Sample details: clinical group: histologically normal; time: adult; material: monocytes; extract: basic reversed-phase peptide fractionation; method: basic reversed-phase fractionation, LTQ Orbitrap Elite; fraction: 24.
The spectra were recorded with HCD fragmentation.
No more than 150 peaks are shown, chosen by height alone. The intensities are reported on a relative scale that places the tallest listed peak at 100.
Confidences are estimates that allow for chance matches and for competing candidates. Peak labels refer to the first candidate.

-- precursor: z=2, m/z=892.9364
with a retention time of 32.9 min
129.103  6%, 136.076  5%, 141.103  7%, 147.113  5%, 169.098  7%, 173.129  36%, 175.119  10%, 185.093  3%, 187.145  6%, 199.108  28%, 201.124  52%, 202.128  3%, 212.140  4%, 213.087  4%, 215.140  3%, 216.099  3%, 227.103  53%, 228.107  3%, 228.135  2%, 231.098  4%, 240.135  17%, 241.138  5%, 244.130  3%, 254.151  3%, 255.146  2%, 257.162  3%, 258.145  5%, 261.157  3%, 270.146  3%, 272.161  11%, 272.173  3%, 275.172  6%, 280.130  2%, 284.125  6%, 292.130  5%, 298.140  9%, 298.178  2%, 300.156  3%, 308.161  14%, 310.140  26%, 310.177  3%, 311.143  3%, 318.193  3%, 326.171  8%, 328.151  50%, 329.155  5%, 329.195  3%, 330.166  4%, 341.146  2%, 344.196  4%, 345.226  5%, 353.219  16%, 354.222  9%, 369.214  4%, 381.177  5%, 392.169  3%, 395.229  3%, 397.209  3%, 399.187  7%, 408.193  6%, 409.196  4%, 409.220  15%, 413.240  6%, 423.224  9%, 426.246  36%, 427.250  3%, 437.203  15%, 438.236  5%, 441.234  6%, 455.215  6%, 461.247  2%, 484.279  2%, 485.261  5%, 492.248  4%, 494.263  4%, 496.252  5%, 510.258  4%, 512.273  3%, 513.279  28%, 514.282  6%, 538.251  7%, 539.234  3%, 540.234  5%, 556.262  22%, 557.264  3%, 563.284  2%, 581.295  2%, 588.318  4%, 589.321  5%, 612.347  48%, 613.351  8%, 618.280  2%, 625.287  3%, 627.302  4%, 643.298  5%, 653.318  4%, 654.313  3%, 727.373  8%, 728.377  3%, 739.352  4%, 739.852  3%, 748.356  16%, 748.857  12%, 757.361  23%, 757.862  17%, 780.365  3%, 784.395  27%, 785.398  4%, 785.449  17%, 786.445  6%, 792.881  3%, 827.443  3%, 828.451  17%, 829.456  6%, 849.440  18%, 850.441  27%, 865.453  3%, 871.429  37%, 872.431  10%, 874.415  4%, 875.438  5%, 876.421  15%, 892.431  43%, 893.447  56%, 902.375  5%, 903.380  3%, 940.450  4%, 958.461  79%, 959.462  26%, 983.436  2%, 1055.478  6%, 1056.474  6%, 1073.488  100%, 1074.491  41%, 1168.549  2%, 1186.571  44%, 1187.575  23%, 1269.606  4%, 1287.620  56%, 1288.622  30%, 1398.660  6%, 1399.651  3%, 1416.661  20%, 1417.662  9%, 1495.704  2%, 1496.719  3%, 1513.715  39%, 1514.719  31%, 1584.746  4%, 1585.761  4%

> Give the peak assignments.
175.12: y1+ +R
272.17: y2+ +P
329.20: y3+ +G
426.25: y4+ +P
513.28: y5+ +S
612.35: y6+ +V
727.37: y7+ +D
784.40: y8+ +G
871.43: y9+ +S
958.46: y10+ +S
1073.49: y11+ +D
1186.57: y12+ +L
1287.62: y13+ +T
1416.66: y14+ +E
757.36: y15++ +P
1584.75: y16+ +A
792.88: y16++
201.12: b2+ +SL
272.16: b3+ +A
369.21: b4+ +P
1513.72: b16+
255.15: y2-NH3+
409.22: y4-NH3+
496.25: y5-NH3+
940.45: y10-H2O+
1055.48: y11-H2O+
1269.61: y13-H2O+
1398.66: y14-H2O+
748.36: y15-H2O++
254.15: b3-H2O+
581.30: b6-H2O+
1495.70: b16-H2O+
173.13: a2+
141.10: internal AP-CO
169.10: internal AP
185.09: internal SP
187.15: internal TL-CO
199.11: internal PE-CO
213.09: internal ET-H2O
215.14: internal TL
227.10: internal PE
231.10: internal ET
280.13: internal APE-H2O
298.14: internal APE
310.14: internal PET-H2O
328.15: internal PET
330.17: internal TLD
399.19: internal APET
441.23: internal PETL
556.26: internal PETLD
643.30: internal PETLDS
202.13: b2+ isotope
228.11: internal PE isotope
311.14: internal PET-H2O isotope
329.16: internal PET isotope
427.25: y4+ isotope
514.28: y5+ isotope
557.26: internal PETLD isotope
613.35: y6+ isotope
728.38: y7+ isotope
748.86: y15-H2O++ isotope
757.86: y15++ isotope
785.40: y8+ isotope
872.43: y9+ isotope
959.46: y10+ isotope
1056.47: y11-H2O+ isotope
1074.49: y11+ isotope
1187.58: y12+ isotope
1288.62: y13+ isotope
1417.66: y14+ isotope
1496.72: b16-H2O+ isotope
1514.72: b16+ isotope
1585.76: y16+ isotope

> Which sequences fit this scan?
SLAPETLDSSGDVSPGPR
Match probability: 99%

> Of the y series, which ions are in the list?
y1, y2, y3, y4, y5, y6, y7, y8, y9, y10, y11, y12, y13, y14, y15 and y16.

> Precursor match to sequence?
theoretical_mz=892.9367; error=-0.3 ppm.

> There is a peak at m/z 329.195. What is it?
What appears at m/z 329.195 is y3+, namely the last 3 residues (GPR), charge 1+.

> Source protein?
Rho guanine nucleotide exchange factor 40 (ARHGEF40, Q8TER5), residues 1461 to 1478.